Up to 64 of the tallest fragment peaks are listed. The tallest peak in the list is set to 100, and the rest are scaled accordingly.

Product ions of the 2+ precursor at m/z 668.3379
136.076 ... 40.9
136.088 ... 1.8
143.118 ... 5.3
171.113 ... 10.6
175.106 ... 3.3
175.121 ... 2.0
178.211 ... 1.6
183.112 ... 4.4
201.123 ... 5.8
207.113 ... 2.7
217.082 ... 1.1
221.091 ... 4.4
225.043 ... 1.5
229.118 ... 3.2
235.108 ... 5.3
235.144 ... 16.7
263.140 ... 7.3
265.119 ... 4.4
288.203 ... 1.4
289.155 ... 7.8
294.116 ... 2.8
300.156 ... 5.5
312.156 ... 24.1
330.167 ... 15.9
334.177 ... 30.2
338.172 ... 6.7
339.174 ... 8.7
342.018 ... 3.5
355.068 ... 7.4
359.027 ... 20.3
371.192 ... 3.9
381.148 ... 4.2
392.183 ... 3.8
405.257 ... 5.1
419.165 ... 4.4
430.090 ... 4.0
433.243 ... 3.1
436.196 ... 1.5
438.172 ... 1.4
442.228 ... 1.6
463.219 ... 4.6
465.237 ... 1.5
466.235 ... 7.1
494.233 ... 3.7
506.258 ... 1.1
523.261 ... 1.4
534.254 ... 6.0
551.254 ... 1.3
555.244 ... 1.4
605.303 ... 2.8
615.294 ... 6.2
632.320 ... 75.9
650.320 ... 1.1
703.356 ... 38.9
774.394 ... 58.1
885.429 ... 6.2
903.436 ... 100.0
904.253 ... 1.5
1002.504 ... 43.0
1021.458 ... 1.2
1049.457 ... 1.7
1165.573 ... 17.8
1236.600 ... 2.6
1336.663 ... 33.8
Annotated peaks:
136.076 immonium Y
143.118 a2
171.113 b2
175.121 y1
183.112 int VT-H2O
201.123 int VT
207.113 int AY-CO
229.118 int VE
235.108 int AY
235.144 int YV-CO
263.140 int YV
300.156 int VEA
334.177 b3
371.192 int VEAA
392.183 int YVE
419.165 y3-NH3
433.243 b4
436.196 y3
463.219 int AYVE
615.294 y5-NH3
632.320 y5
703.356 y6
774.394 y7
885.429 y8-H2O
903.436 y8
1002.504 y9
1165.573 y10
1236.600 y11
Possible peptides:
#1 VAYVEAAPVTC[Carbamidomethyl]R - 0.99
Molecular formula: C58H94N16O18S
Monoisotopic mass: 1334.6653 Da
Precursor mass error: -3.0 ppm
Backbone bonds with an ion: 9 of 11
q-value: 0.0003

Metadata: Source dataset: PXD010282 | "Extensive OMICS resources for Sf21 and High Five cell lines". The study's record names Spodoptera frugiperda and Trichoplusia ni. Protease used: trypsin. Multiply charged fragments may be listed at their singly charged m/z, since the data were charge-deconvoluted.